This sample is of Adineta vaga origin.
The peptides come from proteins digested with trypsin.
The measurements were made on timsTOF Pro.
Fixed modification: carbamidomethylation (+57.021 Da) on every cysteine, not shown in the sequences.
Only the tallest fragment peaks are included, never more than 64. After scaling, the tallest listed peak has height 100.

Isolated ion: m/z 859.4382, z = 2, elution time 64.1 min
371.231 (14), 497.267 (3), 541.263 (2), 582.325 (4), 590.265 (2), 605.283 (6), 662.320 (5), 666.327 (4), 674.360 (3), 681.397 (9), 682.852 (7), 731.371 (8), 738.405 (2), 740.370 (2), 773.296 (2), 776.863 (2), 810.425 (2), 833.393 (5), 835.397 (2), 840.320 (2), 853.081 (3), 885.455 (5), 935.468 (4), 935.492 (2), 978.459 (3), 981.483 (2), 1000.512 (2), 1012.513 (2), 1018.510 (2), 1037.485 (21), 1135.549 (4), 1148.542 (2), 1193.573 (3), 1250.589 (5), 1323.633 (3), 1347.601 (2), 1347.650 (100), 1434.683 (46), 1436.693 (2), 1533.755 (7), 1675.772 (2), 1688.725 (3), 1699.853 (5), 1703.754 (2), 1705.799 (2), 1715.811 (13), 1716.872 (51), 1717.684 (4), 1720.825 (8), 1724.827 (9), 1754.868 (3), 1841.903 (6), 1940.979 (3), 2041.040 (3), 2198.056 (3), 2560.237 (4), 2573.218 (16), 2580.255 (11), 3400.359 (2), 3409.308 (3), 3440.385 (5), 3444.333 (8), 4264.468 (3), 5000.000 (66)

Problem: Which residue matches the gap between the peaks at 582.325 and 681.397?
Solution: The gap equals 99.072 and corresponds to valine (V), which has a residue mass of 99.068.

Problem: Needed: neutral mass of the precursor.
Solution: 1716.862 Da [(m/z − 1.00728) × 2].

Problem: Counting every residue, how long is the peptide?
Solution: Peptide length = 17 residues.

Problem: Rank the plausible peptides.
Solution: AIVSPGGVGFDINCGVR
Reliability: 99%

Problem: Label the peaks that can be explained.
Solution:
605.283 → y5
833.393 → y7
1037.485 → y9
1193.573 → y11
1250.589 → y12
1347.650 → y13
1434.683 → y14
1533.755 → y15
371.231 → b4
582.325 → b7
681.397 → b8
1000.512 → b11

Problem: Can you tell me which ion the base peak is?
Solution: m/z: 1347.650 | Ion: y13 | Description: the last 13 residues (PGGVGFDINCGVR), charge 1+

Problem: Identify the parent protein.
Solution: RNA-splicing ligase RtcB homolog (EDS130_LOCUS35420, A0A815V610, Adineta ricciae), residues 109 to 125 (other genes whose proteins hold it: 8).

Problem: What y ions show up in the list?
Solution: y5, y7, y9, y11, y12, y13, y14 and y15.

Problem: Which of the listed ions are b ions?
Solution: b4, b7, b8 and b11.